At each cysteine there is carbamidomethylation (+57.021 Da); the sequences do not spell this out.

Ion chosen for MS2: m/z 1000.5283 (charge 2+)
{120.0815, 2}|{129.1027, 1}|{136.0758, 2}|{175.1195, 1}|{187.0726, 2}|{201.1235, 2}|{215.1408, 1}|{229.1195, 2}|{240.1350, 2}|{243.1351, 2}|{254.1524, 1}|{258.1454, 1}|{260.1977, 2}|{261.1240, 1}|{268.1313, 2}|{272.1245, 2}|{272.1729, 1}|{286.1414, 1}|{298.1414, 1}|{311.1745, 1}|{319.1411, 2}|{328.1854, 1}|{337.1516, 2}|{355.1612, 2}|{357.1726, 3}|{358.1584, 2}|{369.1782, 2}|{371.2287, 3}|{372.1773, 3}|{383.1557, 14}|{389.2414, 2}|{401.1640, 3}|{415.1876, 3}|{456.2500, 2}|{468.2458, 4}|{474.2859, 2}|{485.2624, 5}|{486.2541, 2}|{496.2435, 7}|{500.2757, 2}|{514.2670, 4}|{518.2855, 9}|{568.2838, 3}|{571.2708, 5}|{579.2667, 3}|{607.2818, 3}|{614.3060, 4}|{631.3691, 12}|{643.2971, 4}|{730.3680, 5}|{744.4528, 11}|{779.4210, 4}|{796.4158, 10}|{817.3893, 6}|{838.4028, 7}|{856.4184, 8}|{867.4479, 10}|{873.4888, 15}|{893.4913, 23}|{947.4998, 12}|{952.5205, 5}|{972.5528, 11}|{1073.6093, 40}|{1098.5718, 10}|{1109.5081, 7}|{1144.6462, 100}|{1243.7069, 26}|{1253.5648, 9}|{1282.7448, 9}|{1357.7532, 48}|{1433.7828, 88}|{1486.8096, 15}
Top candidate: EGVDLENVATVELLEELK (almost certain)
Formula: C87H146N20O33; From protein: Adenylate kinase, putative (BN1205_065740, B9PM93); Organism: Toxoplasma gondii; Observed mass: 1999.042 Da; Order taken from the database: E1-G2, L17-K18
Identified fragments:
129.1027  y1-H2O
187.0726  b2
201.1235  int TV
215.1408  int LE-CO
229.1195  int DL
243.1351  int LE
258.1454  a3
260.1977  y2
268.1313  b3-H2O
272.1245  int GVD
286.1414  b3
328.1854  int VDL
371.2287  y3-H2O
372.1773  int LEE
383.1557  b4-H2O
389.2414  y3
401.1640  b4
456.2500  int LENV
485.2624  int ELLE
496.2435  b5-H2O
500.2757  y4-H2O
518.2855  y4
631.3691  y5
643.2971  b6
744.4528  y6
838.4028  b8-H2O
856.4184  b8
873.4888  y7
972.5528  y8
1073.6093  y9
1144.6462  y10
1243.7069  y11
1357.7532  y12
1486.8096  y13

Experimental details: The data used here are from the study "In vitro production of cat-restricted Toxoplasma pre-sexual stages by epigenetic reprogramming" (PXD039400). The study's record names Homo sapiens and Toxoplasma gondii RH. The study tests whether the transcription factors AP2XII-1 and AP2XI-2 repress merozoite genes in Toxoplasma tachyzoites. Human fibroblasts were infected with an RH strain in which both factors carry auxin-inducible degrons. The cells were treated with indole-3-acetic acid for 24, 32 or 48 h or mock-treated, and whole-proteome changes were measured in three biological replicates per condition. Enzymatic digestion was performed using trypsin. Instrument used: Q Exactive HF.